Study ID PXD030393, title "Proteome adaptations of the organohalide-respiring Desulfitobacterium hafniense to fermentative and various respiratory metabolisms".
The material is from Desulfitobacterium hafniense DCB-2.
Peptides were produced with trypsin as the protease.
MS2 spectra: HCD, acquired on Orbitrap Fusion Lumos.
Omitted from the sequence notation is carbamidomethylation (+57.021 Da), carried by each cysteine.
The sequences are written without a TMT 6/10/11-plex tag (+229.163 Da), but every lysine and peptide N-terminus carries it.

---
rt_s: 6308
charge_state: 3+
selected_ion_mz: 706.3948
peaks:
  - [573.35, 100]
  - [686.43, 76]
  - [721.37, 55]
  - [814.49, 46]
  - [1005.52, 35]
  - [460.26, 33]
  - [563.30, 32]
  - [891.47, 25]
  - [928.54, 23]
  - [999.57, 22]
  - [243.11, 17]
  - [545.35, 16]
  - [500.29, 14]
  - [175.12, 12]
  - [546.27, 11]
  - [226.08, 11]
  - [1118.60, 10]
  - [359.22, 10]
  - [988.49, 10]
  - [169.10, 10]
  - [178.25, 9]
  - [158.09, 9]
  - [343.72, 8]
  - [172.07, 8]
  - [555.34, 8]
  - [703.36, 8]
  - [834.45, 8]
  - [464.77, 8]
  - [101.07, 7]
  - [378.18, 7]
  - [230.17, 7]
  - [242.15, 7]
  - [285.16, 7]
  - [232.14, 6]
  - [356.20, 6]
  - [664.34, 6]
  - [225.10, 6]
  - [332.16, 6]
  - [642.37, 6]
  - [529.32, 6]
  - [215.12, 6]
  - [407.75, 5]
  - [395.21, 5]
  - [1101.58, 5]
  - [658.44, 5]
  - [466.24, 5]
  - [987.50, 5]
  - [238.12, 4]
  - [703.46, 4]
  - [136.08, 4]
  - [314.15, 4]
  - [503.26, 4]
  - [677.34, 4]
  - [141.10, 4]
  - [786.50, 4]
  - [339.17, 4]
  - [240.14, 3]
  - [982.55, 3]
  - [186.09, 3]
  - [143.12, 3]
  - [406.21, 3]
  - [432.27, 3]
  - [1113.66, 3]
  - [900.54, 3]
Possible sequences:
  ETIIQNALNGIGTPAYGR | 99%
PTMs: only the fixed ones | Formula: C90[13C]4H154N25[15N]O29 | Theoretical neutral mass: 2116.1480 Da | Intensity explained: 87% | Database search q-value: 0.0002 | Species: Desulfitobacterium hafniense | Order not fixed by the main ion series: none
Ions assigned:
Q immonium: 101.07
Y immonium: 136.08
int PA-CO: 141.10
y1-NH3: 158.09
int PA: 169.10
int NG: 172.07
y1: 175.12
int NA: 186.09
y2-NH3: 215.12
intact tag: 230.17
y2: 232.14
int IQ: 242.15
int QN: 243.11
int LNG: 285.16
int QNA: 314.15
int PAY: 332.16
int IQN: 356.20
b1: 359.22
y3-NH3: 378.18
y3: 395.21
a2: 432.27
b2: 460.26
y4: 466.24
y10++: 503.26
a3: 545.35
y5-NH3: 546.27
b3-H2O: 555.34
y5: 563.30
b3: 573.35
a4: 658.44
y6: 664.34
b4: 686.43
y7-H2O: 703.36
y7: 721.37
a5: 786.50
b5: 814.49
y8: 834.45
y9: 891.47
a6: 900.54
b6: 928.54
b7-NH3: 982.55
y10-H2O: 987.50
y10-NH3: 988.49
b7: 999.57
y10: 1005.52
y11-NH3: 1101.58
y11: 1118.60